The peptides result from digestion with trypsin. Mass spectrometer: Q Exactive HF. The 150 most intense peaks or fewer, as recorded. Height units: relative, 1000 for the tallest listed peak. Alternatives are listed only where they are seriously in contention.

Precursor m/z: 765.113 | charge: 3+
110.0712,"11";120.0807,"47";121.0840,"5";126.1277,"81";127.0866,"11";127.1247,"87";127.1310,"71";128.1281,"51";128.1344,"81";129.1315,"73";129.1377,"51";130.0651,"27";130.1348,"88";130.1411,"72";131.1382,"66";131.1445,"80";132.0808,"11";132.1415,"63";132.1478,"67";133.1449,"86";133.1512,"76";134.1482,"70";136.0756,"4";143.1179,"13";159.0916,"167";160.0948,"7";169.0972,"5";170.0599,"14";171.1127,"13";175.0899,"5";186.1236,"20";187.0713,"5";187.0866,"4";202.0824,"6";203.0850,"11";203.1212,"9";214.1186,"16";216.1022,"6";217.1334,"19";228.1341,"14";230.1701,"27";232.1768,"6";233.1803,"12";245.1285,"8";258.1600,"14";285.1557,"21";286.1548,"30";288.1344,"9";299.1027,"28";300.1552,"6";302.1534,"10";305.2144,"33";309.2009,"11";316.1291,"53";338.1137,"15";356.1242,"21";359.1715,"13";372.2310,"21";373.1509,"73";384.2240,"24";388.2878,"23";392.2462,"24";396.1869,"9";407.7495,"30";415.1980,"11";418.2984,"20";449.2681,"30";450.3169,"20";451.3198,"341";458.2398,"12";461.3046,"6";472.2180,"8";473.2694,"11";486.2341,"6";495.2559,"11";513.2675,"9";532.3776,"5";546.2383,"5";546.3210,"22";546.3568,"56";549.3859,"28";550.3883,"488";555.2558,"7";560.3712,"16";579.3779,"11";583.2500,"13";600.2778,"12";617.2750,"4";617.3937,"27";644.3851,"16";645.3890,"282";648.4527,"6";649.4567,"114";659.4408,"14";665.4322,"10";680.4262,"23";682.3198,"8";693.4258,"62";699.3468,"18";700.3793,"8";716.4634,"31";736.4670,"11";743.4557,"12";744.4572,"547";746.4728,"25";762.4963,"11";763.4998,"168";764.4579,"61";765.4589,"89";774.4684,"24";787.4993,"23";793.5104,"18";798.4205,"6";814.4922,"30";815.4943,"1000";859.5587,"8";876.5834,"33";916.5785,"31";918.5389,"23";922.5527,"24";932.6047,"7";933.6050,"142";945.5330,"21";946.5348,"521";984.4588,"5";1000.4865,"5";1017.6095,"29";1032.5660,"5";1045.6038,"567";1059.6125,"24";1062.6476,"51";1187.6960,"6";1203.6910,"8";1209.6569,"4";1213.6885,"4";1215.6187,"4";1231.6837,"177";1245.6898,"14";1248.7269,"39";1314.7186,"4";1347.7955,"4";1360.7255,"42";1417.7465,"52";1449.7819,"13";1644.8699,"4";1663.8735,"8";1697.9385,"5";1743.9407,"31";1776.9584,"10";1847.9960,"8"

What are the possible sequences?
[TMTpro]-SGPVVAMVWEGLNVVK[TMTpro] 99%

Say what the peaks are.
b6	815.4943
b8	1045.6038
b5	744.4572
b7	946.5348
y2	550.3883
y1	451.3198
b4	645.3890
b9	1231.6837
y4	763.4998
immonium W	159.0916
y6	933.6050
y3	649.4567
reporter ion	130.1348
reporter ion	127.1247
reporter ion	133.1449
reporter ion	128.1344
reporter ion	126.1277
reporter ion	131.1445
reporter ion	133.1512
reporter ion	129.1315
int WEG	373.1509
reporter ion	130.1411
reporter ion	127.1310
reporter ion	134.1482
reporter ion	132.1478
reporter ion	131.1382
reporter ion	132.1415
int WE	316.1291
b11	1417.7465
reporter ion	128.1281
reporter ion	129.1377
y7	1062.6476
b10	1360.7255
y8	1248.7269
y5	876.5834
tag ion	305.2144
y6-NH3	916.5785
a5	716.4634
b14	1743.9407
b2	449.2681
int VW	286.1548
a8	1017.6095
a4	617.3937
y4-NH3	746.4728
int GLNV	384.2240
b1	392.2462
a7	918.5389
a6	787.4993
b3	546.3210
int GLN	285.1557
int NV-CO	186.1236
int NV	214.1186
int LN	228.1341
int VW-CO	258.1600
int VA	171.1127
int VA-CO	143.1179
int AM	203.0850
int VWE	415.1980
int VAM	302.1534
int WE-CO	288.1344
a9	1203.6910
y5-NH3	859.5587
int VWEG	472.2180
immonium W isotope	160.0948
int WEGL	486.2341
int EGL	300.1552
int MVWE	546.2383
int EG	187.0713
int AM-CO	175.0899
y2-H2O	532.3776
b13	1644.8699
y9	1347.7955

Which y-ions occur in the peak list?
y1, y2, y3, y4, y5, y6, y7, y8 and y9.

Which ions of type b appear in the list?
b1, b2, b3, b4, b5, b6, b7, b8, b9, b10, b11, b13 and b14.

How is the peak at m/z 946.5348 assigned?
m/z 946.5348 corresponds to b7, i.e. the first 7 residues (SGPVVAM), charge 1+.

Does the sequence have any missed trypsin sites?
No, none.